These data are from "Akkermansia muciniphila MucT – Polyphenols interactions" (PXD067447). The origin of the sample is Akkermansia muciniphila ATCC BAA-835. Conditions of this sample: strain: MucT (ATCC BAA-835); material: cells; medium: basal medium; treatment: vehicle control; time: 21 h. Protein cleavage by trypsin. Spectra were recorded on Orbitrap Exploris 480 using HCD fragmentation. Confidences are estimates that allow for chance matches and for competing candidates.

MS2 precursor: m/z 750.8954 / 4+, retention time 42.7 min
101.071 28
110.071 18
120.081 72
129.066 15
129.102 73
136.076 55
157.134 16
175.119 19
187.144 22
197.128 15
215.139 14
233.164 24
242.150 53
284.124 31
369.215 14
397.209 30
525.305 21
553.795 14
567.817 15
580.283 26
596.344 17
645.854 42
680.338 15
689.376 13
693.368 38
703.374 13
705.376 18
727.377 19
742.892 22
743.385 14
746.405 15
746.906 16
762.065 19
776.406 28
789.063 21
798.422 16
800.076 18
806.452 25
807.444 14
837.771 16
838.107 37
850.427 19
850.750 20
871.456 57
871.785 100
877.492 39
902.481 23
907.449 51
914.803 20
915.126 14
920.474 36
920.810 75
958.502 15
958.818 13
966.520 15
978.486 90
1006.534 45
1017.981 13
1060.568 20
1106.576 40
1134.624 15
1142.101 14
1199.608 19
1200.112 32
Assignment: GALFTIDYGMKAGALDLEKEAILQNYR (secure)
Calculated mass: 2999.5426 Da
Error: +3.3 ppm
Matched intensity: 52%
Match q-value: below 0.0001
Source protein: Uncharacterized protein (Amuc_0533, B2UP01)
Organism: Akkermansia muciniphila
Measured neutral mass: 2999.552 Da
Order not shown by the fragments: G1-A2, G9-M10, A12-L15, D16-E18, Q24-Y26
Peak annotations:
m/z 101.071: a2
m/z 120.081: imm F
m/z 129.066: b2
m/z 136.076: imm Y
m/z 175.119: y1
m/z 242.150: b3
m/z 567.817: y9(2+)
m/z 580.283: y4
m/z 693.368: y5
m/z 746.405: y12(2+)
m/z 746.906: y12(2+) 13C
m/z 800.076: y21(3+)
m/z 806.452: y6
m/z 837.771: y22(3+)
m/z 838.107: y22(3+) 13C
m/z 871.456: y23(3+)
m/z 871.785: y23(3+) 13C
m/z 877.492: y7
m/z 902.481: y16(2+)
m/z 920.474: y24(3+)
m/z 920.810: y24(3+) 13C
m/z 966.520: y17(2+)
m/z 1006.534: y8
m/z 1060.568: y19(2+)
m/z 1134.624: y9
m/z 1142.101: y20(2+)
m/z 1199.608: y21(2+)
m/z 1200.112: y21(2+) 13C